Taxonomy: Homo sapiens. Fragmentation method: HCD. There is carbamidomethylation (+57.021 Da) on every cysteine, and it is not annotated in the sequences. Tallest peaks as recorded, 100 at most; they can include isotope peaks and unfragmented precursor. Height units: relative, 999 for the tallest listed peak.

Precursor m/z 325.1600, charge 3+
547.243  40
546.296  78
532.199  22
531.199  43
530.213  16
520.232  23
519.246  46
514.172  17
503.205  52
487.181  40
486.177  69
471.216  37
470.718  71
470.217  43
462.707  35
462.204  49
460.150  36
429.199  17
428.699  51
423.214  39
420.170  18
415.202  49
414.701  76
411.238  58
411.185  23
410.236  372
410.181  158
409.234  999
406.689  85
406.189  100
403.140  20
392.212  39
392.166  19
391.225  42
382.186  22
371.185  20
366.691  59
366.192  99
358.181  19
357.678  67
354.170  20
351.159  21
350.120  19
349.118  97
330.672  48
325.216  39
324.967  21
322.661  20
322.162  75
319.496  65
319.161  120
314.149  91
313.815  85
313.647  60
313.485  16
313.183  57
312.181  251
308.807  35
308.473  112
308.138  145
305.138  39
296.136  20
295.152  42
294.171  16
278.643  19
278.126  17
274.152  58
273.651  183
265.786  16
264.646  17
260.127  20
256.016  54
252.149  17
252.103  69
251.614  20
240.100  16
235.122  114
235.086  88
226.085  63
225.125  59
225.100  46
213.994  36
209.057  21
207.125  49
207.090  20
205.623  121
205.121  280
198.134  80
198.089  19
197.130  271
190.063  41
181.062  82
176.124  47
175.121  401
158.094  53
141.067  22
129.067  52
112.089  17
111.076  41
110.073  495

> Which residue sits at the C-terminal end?
Arginine, R.

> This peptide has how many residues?
It contains 8 residues.

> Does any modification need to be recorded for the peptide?
No, there is none to report.

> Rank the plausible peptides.
QNANHPHR
ID confidence: highly likely, 90%

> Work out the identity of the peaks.
175.121 y_1; 312.181 y_2; 409.234 y_3; 205.121 y_3 2+; 546.296 y_4; 273.651 y_4 2+; 330.672 y_5 2+; 366.192 y_6 2+; 423.214 y_7 2+; 314.149 b_3; 158.094 y_1-NH3; 294.171 y_2-H2O; 295.152 y_2-NH3; 391.225 y_3-H2O; 392.212 y_3-NH3; 322.162 y_5-NH3 2+; 357.678 y_6-NH3 2+; 414.701 y_7-NH3 2+; 225.100 b_2-H2O; 226.085 b_2-NH3; 296.136 b_3-H2O; 410.181 b_4-H2O; 547.243 b_5-H2O; 319.161 precursor-H2O 3+; 207.125 internal HP-CO; 235.122 internal HP; 110.073 H immonium; 112.089 R-NH3 immonium; 111.076 H immonium iso1; 176.124 y_1 iso1; 205.623 y_3 2+ iso1; 274.152 y_4 2+ iso1; 313.183 y_2 iso1; 319.496 precursor-H2O 3+ iso1; 322.661 y_5-NH3 2+ iso1; 358.181 y_6-NH3 2+ iso1; 366.691 y_6 2+ iso1; 410.236 y_3 iso1; 411.185 b_4-H2O iso1; 411.238 y_3 iso2; 415.202 y_7-NH3 2+ iso1

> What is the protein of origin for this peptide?
BAG family molecular chaperone regulator 5 (BAG5, Q9UL15), residues 84 to 91.

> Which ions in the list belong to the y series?
y1, y2, y3, y4, y5, y6 and y7.